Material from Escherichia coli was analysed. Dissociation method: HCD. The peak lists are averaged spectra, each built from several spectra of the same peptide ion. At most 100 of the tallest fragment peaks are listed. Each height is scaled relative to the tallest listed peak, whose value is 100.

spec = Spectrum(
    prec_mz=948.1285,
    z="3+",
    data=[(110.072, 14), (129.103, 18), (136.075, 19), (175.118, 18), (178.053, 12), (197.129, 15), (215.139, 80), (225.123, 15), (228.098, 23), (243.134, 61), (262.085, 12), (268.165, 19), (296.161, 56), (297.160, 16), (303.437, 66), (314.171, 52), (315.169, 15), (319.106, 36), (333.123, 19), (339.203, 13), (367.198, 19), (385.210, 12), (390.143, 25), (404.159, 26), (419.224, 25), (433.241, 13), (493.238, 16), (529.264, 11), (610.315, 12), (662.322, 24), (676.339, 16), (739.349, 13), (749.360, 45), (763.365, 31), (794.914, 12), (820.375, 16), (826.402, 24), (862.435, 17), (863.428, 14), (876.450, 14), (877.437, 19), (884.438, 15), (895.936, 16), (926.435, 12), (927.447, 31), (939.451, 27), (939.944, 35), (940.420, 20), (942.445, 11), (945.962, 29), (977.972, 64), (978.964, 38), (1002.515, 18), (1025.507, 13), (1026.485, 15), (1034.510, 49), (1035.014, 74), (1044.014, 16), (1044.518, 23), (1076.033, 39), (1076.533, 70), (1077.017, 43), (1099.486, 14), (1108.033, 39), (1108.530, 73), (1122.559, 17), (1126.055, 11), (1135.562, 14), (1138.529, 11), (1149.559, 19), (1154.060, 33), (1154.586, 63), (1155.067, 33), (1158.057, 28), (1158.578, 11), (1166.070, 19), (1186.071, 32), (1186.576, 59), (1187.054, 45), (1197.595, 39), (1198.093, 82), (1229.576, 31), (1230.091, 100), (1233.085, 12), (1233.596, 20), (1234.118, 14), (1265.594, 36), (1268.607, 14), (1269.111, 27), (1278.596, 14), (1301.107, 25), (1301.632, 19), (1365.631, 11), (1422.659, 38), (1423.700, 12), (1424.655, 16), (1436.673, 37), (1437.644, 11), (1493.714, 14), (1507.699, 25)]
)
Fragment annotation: {"Y immonium": 136.075, "y1": 175.118, "a2": 215.139, "b2-H2O": 225.123, "b2": 243.134, "b3-H2O": 296.161, "b3-H2O M+1": 297.160, "b3": 314.171, "internal ASGV": 315.169, "b4-H2O": 367.198, "b4": 385.210, "b6": 529.264, "b7-H2O": 610.315, "y5-NH3": 662.322, "y6": 826.402, "y15++": 927.447, "p-NH3+++": 942.445, "y16-CH4SO++": 945.962, "y16++": 977.972, "y17-CH4SO++": 1002.515, "y17-H2O++": 1025.507, "y17++": 1034.510, "y17++ M+1": 1035.014, "y18-CH4SO++": 1076.033, "b11": 1076.533, "y18++": 1108.033, "y18++ M+1": 1108.530, "y20++": 1186.071, "y20++ M+1": 1186.576, "y21-CH4SO++": 1197.595, "y21-CH4SO++ M+1": 1198.093, "y21++": 1229.576}
Suggested sequence: ELAASGVM[+15.9949]LTSDENVVRVEM[+15.9949]NVQYR, confident
PTMs: oxidation on M8 and oxidation on M20
Molecular formula: C118H196N34O43S2
Explained intensity: 43%
Protein: Modulator of FtsH protease HflK (hflK, P0ABC7)
Protein's organism: Escherichia coli